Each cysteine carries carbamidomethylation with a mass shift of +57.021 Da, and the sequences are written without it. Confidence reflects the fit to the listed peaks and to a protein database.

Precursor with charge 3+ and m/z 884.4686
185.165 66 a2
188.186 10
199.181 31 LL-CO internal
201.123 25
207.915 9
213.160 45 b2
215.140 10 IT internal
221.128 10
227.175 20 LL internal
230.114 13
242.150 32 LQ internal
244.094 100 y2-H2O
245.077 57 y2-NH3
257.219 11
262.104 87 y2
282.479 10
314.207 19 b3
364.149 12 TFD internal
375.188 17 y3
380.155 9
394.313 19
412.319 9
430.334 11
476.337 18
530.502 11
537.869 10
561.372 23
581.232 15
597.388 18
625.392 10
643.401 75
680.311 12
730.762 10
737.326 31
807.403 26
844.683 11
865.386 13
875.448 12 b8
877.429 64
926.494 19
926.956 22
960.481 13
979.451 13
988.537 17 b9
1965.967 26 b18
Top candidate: VITFDGELLLQGVHDNVDVVLLQD (fairly confident, 90%)
Modified residues: none; Molecular formula: C119H191N29O39; Calculated monoisotopic mass: 2650.3854 Da; Precursor mass error: -0.5 ppm; Share of listed intensity explained: 50%; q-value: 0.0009; From protein: Costars family protein ABRACL (abracl, Q6TGV7); Neutral mass: 2650.384 Da; Residues whose order the peaks leave open: V1-I2, F4-L8, L10-D18, V19-L21, Q23-D24

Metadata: Organism of origin: Danio rerio. The sample: material: regenerating mandible tissue. The sample was digested using trypsin. Instrument = Q Exactive HF. The software merged each recognised isotope cluster into one peak at charge 1.